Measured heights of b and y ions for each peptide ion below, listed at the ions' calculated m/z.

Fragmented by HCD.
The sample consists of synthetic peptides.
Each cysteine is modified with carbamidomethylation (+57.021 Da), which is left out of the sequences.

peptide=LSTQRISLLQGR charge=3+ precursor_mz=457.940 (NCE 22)
175.12:3 <y(1)>
201.12:14 <b(2)>
232.14:2 <y(2)>
237.15:3 <y(4)^2+>
350.21:2 <b(6)^2+>
360.20:11 <y(3)>
393.73:2 <b(7)^2+>
450.27:2 <b(8)^2+>
471.80:2 <y(8)^2+>
473.28:11 <y(4)>
535.83:11 <y(9)^2+>
586.35:78 <y(10)^2+>
629.86:100 <y(11)^2+>
673.40:9 <y(6)>
699.41:2 <b(6)>
786.45:3 <b(7)>
899.53:5 <b(8)>

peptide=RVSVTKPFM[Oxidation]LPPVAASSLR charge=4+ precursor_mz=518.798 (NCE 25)
175.12:2 <y(1)>
231.64:3 <y(4)^2+>
267.16:6 <y(5)^2+>
288.20:3 <y(2)>
302.67:6 <y(6)^2+>
343.21:1 <b(3)>
354.86:14 <b(9)^3+>
375.24:13 <y(3)>
392.56:20 <b(10)^3+>
400.73:1 <y(8)^2+>
424.91:45 <b(11)^3+>
442.28:1 <b(4)>
449.26:8 <y(9)^2+>
457.26:8 <b(12)^3+>
458.27:3 <b(8)^2+>
462.27:49 <y(4)>
490.28:2 <b(13)^3+>
513.96:4 <b(14)^3+>
531.79:19 <b(9)^2+>
533.30:45 <y(5)>
543.32:3 <b(5)>
579.32:1 <y(11)^2+>
588.33:100 <b(10)^2+>
604.34:66 <y(6)>
606.34:4 <y(17)^3+>
636.86:9 <b(11)^2+>
703.41:8 <y(7)>
734.92:48 <b(13)^2+>
770.44:23 <b(14)^2+>
800.46:5 <y(8)>
805.96:2 <b(15)^2+>

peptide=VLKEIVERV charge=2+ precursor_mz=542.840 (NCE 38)
118.09:1 <y(1)>
213.16:8 <b(2)>
274.19:10 <y(2)>
341.25:2 <b(3)>
403.23:12 <y(3)>
436.76:22 <y(7)^2+>
470.30:10 <b(4)>
484.30:2 <b(8)^2+>
493.31:6 <y(8)^2+>
502.30:24 <y(4)>
583.38:1 <b(5)>
615.38:53 <y(5)>
744.43:100 <y(6)>
872.52:60 <y(7)>
985.60:9 <y(8)>

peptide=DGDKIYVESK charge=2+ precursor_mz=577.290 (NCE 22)
147.11:6 <y(1)>
173.06:1 <b(2)>
234.14:57 <y(2)>
288.08:3 <b(3)>
363.19:6 <y(3)>
416.18:5 <b(4)>
433.75:10 <y(7)^2+>
460.72:1 <b(8)^2+>
462.26:4 <y(4)>
491.27:6 <y(8)^2+>
519.78:100 <y(9)^2+>
529.26:10 <b(5)>
625.32:20 <y(5)>
692.33:4 <b(6)>
738.40:14 <y(6)>
791.39:6 <b(7)>
920.44:26 <b(8)>
1007.47:4 <b(9)>

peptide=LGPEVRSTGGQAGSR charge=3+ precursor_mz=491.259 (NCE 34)
171.11:9 <b(2)>
175.12:13 <y(1)>
262.15:3 <y(2)>
319.17:10 <y(3)>
390.21:14 <y(4)>
488.75:7 <y(10)^2+>
518.27:3 <y(5)>
538.28:39 <y(11)^2+>
602.81:31 <y(12)^2+>
632.31:5 <y(7)>
649.33:3 <b(14)^2+>
651.33:50 <y(13)^2+>
679.84:100 <y(14)^2+>
820.39:4 <y(9)>

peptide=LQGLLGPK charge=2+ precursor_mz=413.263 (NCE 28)
147.11:15 <y(1)>
242.15:22 <b(2)>
244.17:8 <y(2)>
301.19:14 <y(3)>
356.72:7 <y(7)^2+>
414.27:4 <y(4)>
584.38:100 <y(6)>
712.44:32 <y(7)>

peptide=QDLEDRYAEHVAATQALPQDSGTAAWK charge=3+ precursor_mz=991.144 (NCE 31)
147.11:5 <y(1)>
333.19:13 <y(2)>
404.23:5 <y(3)>
530.76:12 <y(10)^2+>
629.28:55 <b(10)^2+>
633.34:6 <y(6)>
678.81:42 <b(11)^2+>
714.33:38 <b(12)^2+>
720.37:11 <y(7)>
749.85:31 <b(13)^2+>
800.37:12 <b(14)^2+>
835.39:10 <y(8)>
864.40:28 <b(15)^2+>
899.92:68 <b(16)^2+>
956.46:24 <b(17)^2+>
963.45:7 <y(9)>
990.99:76 <y(19)^2+>
1060.51:100 <y(10)>
1120.49:27 <b(9)>
1173.59:17 <y(11)>
1244.63:10 <y(12)>
1257.55:7 <b(10)>
1356.62:16 <b(11)>
1473.73:7 <y(14)>
1544.77:8 <y(15)>
1615.81:9 <y(16)>